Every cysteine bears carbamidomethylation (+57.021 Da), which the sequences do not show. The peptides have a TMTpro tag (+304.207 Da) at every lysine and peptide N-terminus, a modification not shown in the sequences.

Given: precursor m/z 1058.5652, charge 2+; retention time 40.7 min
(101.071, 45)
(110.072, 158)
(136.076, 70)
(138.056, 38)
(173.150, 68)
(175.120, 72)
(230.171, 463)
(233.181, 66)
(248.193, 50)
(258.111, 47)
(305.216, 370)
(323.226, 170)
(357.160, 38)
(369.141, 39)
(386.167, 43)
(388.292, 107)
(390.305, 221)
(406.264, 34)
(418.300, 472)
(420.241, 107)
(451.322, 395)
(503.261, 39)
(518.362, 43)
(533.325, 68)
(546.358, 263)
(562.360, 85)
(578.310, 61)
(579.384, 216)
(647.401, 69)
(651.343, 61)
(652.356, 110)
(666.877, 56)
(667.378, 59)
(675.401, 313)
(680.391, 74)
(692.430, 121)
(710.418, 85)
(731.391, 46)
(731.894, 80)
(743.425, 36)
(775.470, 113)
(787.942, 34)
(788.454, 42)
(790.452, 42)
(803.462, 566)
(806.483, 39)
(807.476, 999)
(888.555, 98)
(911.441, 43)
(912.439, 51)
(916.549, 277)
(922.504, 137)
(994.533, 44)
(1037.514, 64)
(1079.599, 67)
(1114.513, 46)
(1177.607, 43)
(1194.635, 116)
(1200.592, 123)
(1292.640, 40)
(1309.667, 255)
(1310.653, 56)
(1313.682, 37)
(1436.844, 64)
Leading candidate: LQEQIYDDPMQK
How sure: confident
Alternative assignments: nothing close
Modified residues: only the fixed ones
Monoisotopic mass: 2115.1167 Da
Bond coverage: 11 of 11
Measured neutral mass: 2115.116 Da
Ions assigned:
| m/z | ion |
|---|---|
| 101.07 | imm. Q |
| 136.08 | imm. Y |
| 258.11 | QE internal |
| 305.22 | cleaved tag |
| 357.16 | PMQ internal |
| 386.17 | QEQ internal |
| 390.31 | a1 |
| 418.30 | b1 |
| 451.32 | y1 |
| 518.36 | a2 |
| 546.36 | b2 |
| 562.36 | y2-NH3 |
| 579.38 | y2 |
| 647.40 | a3 |
| 675.40 | b3 |
| 710.42 | y3 |
| 775.47 | a4 |
| 790.45 | y4-NH3 |
| 803.46 | b4 |
| 807.48 | y4 |
| 888.56 | a5 |
| 916.55 | b5 |
| 922.50 | y5 |
| 1079.60 | b6 |
| 1177.61 | b7-NH3 |
| 1194.64 | b7 |
| 1200.59 | y7 |
| 1292.64 | b8-NH3 |
| 1309.67 | b8 |
| 1313.68 | y8 |

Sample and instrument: This sample is of Mus musculus origin. Chronic restraint stress was used to model depression in mice, and proteins of the medial prefrontal cortex were compared between stressed and control mice by TMT-labelled quantitative proteomics. Differential proteins were analysed for functional enrichment, pointing to synaptic function, autophagy and Wnt2b/beta-catenin signalling. Sample details: material: medial prefrontal cortex. The digesting enzyme was trypsin. Analysis was carried out on Orbitrap Fusion Lumos.